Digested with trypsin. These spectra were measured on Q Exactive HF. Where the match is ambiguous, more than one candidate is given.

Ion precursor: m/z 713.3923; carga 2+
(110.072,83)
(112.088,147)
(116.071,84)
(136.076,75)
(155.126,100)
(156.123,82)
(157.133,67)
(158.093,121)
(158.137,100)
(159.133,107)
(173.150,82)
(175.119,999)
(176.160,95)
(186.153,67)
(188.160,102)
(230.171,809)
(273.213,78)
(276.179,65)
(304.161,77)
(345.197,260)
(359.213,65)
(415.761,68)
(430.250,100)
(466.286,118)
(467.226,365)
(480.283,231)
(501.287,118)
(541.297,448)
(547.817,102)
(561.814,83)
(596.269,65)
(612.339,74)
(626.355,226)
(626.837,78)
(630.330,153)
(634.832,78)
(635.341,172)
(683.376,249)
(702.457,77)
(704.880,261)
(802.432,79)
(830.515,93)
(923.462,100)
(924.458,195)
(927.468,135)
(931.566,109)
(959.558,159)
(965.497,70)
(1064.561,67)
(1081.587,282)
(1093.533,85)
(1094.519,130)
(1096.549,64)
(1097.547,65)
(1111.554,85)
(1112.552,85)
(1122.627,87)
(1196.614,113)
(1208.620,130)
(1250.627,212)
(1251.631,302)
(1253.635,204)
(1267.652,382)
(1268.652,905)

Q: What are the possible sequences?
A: (tmt)-DK(tmt)QEYER
Confidence: high

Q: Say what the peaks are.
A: 175.12 y_1 | 304.16 y_2 | 467.23 y_3 | 596.27 y_4 | 1081.59 y_6 | 541.30 y_6^2 | 345.20 b_1 | 702.46 b_2 | 830.52 b_3 | 959.56 b_4 | 480.28 b_4^2 | 1122.63 b_5 | 561.81 b_5^2 | 158.09 y_1-NH3 | 1064.56 y_6-NH3 | 931.57 a_4 | 704.88 precursor-NH3^2 | 112.09 immonium R-NH3 | 136.08 immonium Y | 230.17 whole tag